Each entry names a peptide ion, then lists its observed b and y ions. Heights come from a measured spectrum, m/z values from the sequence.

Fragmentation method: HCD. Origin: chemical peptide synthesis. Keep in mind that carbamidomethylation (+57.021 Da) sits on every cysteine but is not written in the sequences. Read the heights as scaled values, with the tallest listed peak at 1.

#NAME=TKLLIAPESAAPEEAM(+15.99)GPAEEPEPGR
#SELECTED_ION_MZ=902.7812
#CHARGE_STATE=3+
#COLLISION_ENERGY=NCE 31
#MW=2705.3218
(175.119,0.147) (y1)|(230.150,0.092) (b2)|(232.140,0.045) (y2)|(278.148,0.022) (y5^2)|(329.193,0.826) (y3)|(343.234,0.090) (b3)|(456.318,0.160) (b4)|(458.236,0.060) (y4)|
(491.235,0.232) (y9^2)|(519.746,0.049) (y10^2)|(555.289,1.000) (y5)|(569.402,0.207) (b5)|(593.264,0.039) (y11^2)|(640.439,0.320) (b6)|(684.331,0.385) (y6)|(725.893,0.033) (b14^2)|
(761.412,0.025) (b15^2)|(806.351,0.207) (y15^2)|(813.374,0.271) (y7)|(866.535,0.045) (b8)|(884.411,0.122) (y8)|(981.464,0.497) (y9)|(1024.604,0.122) (b10)|(1038.485,0.697) (y10)|
(1069.471,0.028) (y21^2)|(1095.641,0.308) (b11)|(1185.521,0.139) (y11)|(1256.558,0.073) (y12)|(1385.600,0.052) (y13)|(1521.816,0.058) (b15)|(1611.696,0.087) (y15)

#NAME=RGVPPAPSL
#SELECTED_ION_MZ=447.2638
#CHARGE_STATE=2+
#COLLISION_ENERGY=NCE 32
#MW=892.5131
(132.102,0.040) (y1)|(205.629,0.038) (b4^2)|(214.130,0.008) (b2)|(219.134,0.095) (y2)|(254.156,0.029) (b5^2)|(289.674,0.008) (b6^2)|(313.198,0.160) (b3)|(316.187,0.356) (y3)|
(338.200,0.005) (b7^2)|(381.716,0.004) (b8^2)|(387.224,0.004) (y4)|(410.251,0.031) (b4)|(484.277,0.006) (y5)|(507.304,0.042) (b5)|(578.341,1.000) (b6)|(581.329,0.036) (y6)|
(762.426,0.052) (b8)

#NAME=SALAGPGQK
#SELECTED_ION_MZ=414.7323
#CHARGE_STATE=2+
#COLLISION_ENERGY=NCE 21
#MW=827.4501
(147.113,0.184) (y1)|(159.076,0.367) (b2)|(272.160,0.401) (b3)|(335.698,0.561) (y7^2)|(343.198,0.143) (b4)|(371.216,0.029) (y8^2)|(400.219,0.045) (b5)|(429.246,0.148) (y4)|
(486.267,0.773) (y5)|(557.304,1.000) (y6)|(670.388,0.689) (y7)|(741.425,0.019) (y8)

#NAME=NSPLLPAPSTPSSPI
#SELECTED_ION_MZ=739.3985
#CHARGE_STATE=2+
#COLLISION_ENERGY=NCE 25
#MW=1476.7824
(132.102,0.006) (y1)|(202.082,0.085) (b2)|(229.155,0.857) (y2)|(299.135,0.054) (b3)|(316.187,0.064) (y3)|(412.219,0.333) (b4)|(500.271,0.266) (y5)|(525.303,0.549) (b5)|
(601.319,0.034) (y6)|(622.356,0.023) (b6)|(688.351,0.011) (y7)|(693.393,0.096) (b7)|(785.404,0.278) (y8)|(856.441,0.050) (y9)|(877.478,0.010) (b9)|(953.494,1.000) (y10)|
(978.525,0.069) (b10)|(1066.578,0.115) (y11)|(1162.610,0.018) (b12)|(1179.662,0.008) (y12)|(1249.642,0.195) (b13)|(1276.715,0.080) (y13)

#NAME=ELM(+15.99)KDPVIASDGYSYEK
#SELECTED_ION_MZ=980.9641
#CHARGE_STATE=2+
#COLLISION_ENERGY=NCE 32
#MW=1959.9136
(147.113,0.087) (y1)|(243.134,0.065) (b2)|(390.169,0.086) (b3)|(439.219,0.076) (y3)|(526.251,0.221) (y4)|(633.291,0.290) (b5)|(746.336,0.335) (y6)|(942.496,0.067) (b8)|
(948.395,0.243) (y8)|(1019.432,0.345) (y9)|(1132.516,0.356) (y10)|(1328.637,1.000) (y12)|(1443.664,0.274) (y13)|(1571.759,0.094) (y14)

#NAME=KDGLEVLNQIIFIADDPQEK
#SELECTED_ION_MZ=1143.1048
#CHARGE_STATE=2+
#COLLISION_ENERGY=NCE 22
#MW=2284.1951
(501.267,1.000) (y4)|(543.277,0.106) (b5)|(616.294,0.393) (y5)|(755.430,0.121) (b7)|(802.358,0.203) (y7)|(915.442,0.115) (y8)|(1021.544,0.201) (y18^2)|(1062.510,0.367) (y9)|
(1070.052,0.217) (b19^2)|(1079.057,0.163) (y19^2)|(1110.615,0.211) (b10)|(1175.594,0.212) (y10)|(1223.699,0.166) (b11)|(1483.852,0.302) (b13)|(1530.780,0.184) (y13)|(1643.864,0.105) (y14)|
(1669.916,0.182) (b15)|(1784.943,0.416) (b16)

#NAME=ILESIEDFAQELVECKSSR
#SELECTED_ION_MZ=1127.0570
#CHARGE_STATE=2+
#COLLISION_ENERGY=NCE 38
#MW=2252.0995
(175.119,0.583) (y1)|(227.175,1.000) (b2)|(349.183,0.233) (y3)|(443.250,0.236) (b4)|(477.278,0.215) (y4)|(637.309,0.538) (y5)|(766.351,0.539) (y6)|(865.420,0.236) (y7)|
(978.504,0.608) (y8)|(1107.546,0.631) (y9)|(1235.605,0.502) (y10)|(1306.642,0.591) (y11)|(1568.737,0.179) (y13)

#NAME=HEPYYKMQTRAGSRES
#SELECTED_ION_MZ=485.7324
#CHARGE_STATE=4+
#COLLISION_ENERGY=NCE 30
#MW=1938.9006
(106.050,0.059) (y1)|(267.109,0.377) (b2)|(374.849,0.018) (y10^3)|(417.547,0.095) (y11^3)|(432.220,0.103) (y8^2)|(471.902,0.038) (y12^3)|(475.215,0.027) (b7^2)|(496.249,0.286) (y9^2)|
(526.256,0.031) (y13^3)|(527.225,0.236) (b4)|(535.247,0.030) (y5)|(558.607,0.408) (y14^3)|(561.770,1.000) (y10^2)|(601.621,0.039) (y15^3)|(606.284,0.040) (y6)|(625.817,0.511) (y11^2)|
(690.288,0.116) (b5)|(707.349,0.294) (y12^2)|(788.880,0.085) (y13^2)

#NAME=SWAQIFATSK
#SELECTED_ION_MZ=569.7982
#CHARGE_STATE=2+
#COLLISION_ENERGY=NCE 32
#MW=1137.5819
(147.113,0.032) (y1)|(234.145,0.081) (y2)|(274.119,0.700) (b2)|(277.153,0.004) (y5^2)|(335.193,0.139) (y3)|(345.156,0.101) (b3)|(397.724,0.008) (y7^2)|(406.230,0.147) (y4)|
(433.243,0.016) (y8^2)|(473.214,0.043) (b4)|(526.282,0.026) (y9^2)|(553.298,0.302) (y5)|(586.298,0.014) (b5)|(666.382,0.274) (y6)|(733.367,0.003) (b6)|(794.441,0.261) (y7)|
(865.478,1.000) (y8)